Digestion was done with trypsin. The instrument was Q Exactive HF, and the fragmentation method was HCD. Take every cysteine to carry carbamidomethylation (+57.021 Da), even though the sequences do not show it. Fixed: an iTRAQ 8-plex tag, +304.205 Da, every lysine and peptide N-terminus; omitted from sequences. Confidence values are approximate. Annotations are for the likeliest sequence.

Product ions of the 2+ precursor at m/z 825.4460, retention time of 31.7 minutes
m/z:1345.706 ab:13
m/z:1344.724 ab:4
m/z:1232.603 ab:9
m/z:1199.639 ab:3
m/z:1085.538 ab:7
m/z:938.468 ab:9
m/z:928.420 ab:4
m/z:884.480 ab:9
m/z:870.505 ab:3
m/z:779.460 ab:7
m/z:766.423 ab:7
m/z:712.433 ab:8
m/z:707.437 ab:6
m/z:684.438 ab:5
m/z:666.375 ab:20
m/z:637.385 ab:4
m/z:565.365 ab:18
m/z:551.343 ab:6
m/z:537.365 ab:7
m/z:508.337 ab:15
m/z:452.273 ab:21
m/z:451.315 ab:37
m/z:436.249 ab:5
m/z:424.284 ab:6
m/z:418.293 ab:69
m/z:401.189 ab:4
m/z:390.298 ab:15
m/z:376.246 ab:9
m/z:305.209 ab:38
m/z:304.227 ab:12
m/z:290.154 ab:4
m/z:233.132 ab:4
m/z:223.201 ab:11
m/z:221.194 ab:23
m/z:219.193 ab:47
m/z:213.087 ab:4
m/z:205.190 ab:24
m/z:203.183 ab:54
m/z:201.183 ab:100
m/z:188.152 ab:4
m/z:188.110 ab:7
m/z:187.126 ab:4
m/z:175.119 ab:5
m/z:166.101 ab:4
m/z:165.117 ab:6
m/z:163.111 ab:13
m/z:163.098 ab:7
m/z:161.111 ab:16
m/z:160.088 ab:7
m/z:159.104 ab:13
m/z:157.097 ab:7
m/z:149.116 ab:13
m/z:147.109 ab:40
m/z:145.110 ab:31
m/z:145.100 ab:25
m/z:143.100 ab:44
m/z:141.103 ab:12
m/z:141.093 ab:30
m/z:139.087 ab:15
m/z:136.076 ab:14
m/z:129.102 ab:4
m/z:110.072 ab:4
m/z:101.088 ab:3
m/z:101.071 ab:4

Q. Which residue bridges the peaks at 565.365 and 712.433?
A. Taking the difference yields 147.068, in agreement with phenylalanine (F), residue mass 147.068.

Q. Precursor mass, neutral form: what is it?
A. 1648.877 Da, where the mass equals 2 times (m/z − 1.00728).

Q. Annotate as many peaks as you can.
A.
451.315 y1 +K
508.337 y2 +G
637.385 y3 +Q(deam)
766.423 y4 +E
938.468 y6 +GD
1085.538 y7 +F
1232.603 y8 +F
418.293 b1 +I
565.365 b2 +F
712.433 b3 +F
884.480 b5 +GD
390.298 a1
537.365 a2
684.438 a3

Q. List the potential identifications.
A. {"IFFGDEQ(deam)GK": "99%"}

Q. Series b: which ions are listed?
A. b1, b2, b3 and b5.